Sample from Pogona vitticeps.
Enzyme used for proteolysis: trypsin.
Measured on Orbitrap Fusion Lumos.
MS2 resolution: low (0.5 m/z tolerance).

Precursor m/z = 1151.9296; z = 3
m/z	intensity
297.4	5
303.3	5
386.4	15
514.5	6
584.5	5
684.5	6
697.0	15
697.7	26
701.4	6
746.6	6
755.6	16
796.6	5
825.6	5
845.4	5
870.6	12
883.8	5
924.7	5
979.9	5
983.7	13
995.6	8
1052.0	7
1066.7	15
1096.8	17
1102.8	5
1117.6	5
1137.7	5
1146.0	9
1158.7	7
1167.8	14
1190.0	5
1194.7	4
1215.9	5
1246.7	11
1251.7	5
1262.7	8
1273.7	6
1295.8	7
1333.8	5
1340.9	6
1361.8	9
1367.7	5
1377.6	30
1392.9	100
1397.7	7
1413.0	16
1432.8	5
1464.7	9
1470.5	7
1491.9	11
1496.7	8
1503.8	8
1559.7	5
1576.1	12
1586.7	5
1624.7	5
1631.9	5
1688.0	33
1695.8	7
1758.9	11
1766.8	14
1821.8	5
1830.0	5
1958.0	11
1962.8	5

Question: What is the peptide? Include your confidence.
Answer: MGNPDDAPYDAIHVGAAAPVVPQALIDQLKPGGR
Certainty: almost certain

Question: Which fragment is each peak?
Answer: {"386.4": "y4", "514.5": "y5 +K", "755.6": "y7 +QL", "870.6": "y8 +D", "983.7": "y9 +I", "1096.8": "y10 +L", "1167.8": "y11 +A", "584.5": "y11(2+)", "1295.8": "y12 +Q", "1392.9": "y13 +P", "697.0": "y13(2+)", "1491.9": "y14 +V", "746.6": "y14(2+)", "1688.0": "y16 +PV", "1830.0": "y18 +AA", "1958.0": "y20 +GA", "979.9": "y20(2+)", "1190.0": "y24(2+)", "1377.6": "y27(2+) +PYD", "1413.0": "y28(2+) +A", "1470.5": "y29(2+) +D", "701.4": "b7", "1397.7": "b13", "1496.7": "b14 +V", "1624.7": "b16 +GA", "1695.8": "b17 +A", "1766.8": "b18 +A", "883.8": "b18(2+)"}

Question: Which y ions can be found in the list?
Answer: y4, y5, y7, y8, y9, y10, y11, y12, y13, y14, y16, y18, y20, y24, y27, y28 and y29.

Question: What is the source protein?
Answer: Protein-L-isoaspartate(D-aspartate) O-methyltransferase (PCMT1, A0ABM5G1M0), residues 215 to 248.

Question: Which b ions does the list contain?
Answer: b7, b13, b14, b16, b17 and b18.